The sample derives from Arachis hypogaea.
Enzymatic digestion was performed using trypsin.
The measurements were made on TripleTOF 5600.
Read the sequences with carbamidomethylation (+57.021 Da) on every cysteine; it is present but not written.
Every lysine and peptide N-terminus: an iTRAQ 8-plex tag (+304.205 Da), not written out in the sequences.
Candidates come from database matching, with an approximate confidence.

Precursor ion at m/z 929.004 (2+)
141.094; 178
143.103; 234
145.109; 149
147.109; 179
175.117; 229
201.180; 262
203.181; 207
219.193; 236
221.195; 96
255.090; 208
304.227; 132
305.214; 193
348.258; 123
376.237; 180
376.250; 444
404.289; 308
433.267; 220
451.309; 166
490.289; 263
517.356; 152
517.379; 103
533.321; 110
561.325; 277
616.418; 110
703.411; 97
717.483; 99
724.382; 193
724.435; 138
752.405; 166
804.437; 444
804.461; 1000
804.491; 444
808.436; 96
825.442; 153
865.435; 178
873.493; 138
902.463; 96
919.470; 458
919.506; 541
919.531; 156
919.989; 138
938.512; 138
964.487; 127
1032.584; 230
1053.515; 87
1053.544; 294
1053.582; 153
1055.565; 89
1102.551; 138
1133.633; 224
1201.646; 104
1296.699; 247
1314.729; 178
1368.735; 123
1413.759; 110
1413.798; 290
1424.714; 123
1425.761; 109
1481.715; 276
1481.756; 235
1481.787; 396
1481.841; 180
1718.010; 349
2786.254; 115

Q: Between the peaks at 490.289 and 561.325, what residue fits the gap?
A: A residue mass of 71.037, that of alanine (A), matches the observed gap of 71.036.

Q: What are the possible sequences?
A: {"AGGAYTLN(+0.98)TASAVTVR": "99%"}

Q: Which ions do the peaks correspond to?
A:
- y1, 175.12
- a1, 348.26
- b1, 376.25
- b2, 433.27
- b3, 490.29
- b4, 561.33
- y7, 703.41
- b5, 724.38
- y8, 804.46
- b6, 825.44
- y9-NH3, 902.46
- y9, 919.47
- precursor-H2O^2+, 919.99
- b7, 938.51
- y10, 1032.58
- b8, 1053.54
- y11, 1133.63
- y12, 1296.70
- y14, 1424.71
- y15, 1481.76

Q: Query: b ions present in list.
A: b1, b2, b3, b4, b5, b6, b7 and b8.

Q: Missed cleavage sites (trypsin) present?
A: It has none.